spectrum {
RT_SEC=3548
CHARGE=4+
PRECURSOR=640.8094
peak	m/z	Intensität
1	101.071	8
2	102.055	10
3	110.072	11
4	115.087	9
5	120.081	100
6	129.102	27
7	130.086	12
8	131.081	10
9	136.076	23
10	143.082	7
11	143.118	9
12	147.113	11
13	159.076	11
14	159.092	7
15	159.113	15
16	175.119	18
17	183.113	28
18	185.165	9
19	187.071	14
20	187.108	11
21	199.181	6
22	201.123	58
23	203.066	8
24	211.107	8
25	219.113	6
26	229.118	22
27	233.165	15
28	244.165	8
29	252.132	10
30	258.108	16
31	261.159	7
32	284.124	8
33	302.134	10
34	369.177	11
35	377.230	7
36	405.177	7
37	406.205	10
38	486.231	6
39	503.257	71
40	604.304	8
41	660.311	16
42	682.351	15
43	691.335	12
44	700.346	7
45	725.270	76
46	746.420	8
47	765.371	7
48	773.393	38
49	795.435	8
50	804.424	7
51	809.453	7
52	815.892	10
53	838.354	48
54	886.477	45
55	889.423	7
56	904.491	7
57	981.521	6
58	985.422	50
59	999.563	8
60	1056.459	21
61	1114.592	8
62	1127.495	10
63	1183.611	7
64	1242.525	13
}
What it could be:
1) EVGTPHGIILDSVDAAFIC(cys)PGSSR (0.40)
Precursor neutral mass: 2559.208 Da
Peak labels: a1 = 102.055 | imm. H = 110.072 | internal AA-CO = 115.087 | imm. F = 120.081 | internal GT-CO = 131.081 | internal AA = 143.082 | internal GT = 159.076 | internal SV-CO = 159.113 | y1 = 175.119 | internal DA = 187.071 | internal SV = 187.108 | a2 = 201.123 | internal DS = 203.066 | b2-H2O = 211.107 | internal AF = 219.113 | b2 = 229.118 | internal FI-CO = 233.165 | y5²⁺ = 252.132 | internal DAA = 258.108 | internal FI = 261.159 | internal DSV-H2O = 284.124 | internal DSV = 302.134 | b4-H2O = 369.177 | internal DAAF = 405.177 | y4 = 406.205 | y5-NH3 = 486.231 | y5 = 503.257 | b7-H2O = 660.311 | y6 = 725.270 | b8-H2O = 773.393 | y7 = 838.354 | b9-H2O = 886.477 | b9 = 904.491 | y8 = 985.422 | b10-H2O = 999.563 | y9 = 1056.459 | b11-H2O = 1114.592 | y10 = 1127.495 | y11 = 1242.525

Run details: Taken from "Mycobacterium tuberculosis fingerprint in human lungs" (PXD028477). The study's record names Homo sapiens and Mycobacterium tuberculosis H37Rv. Sample conditions: material: exhaled breath condensate; extract: total protein, trypsin digest. Digestion: trypsin. Mass spectrometer used: Q Exactive HF-X.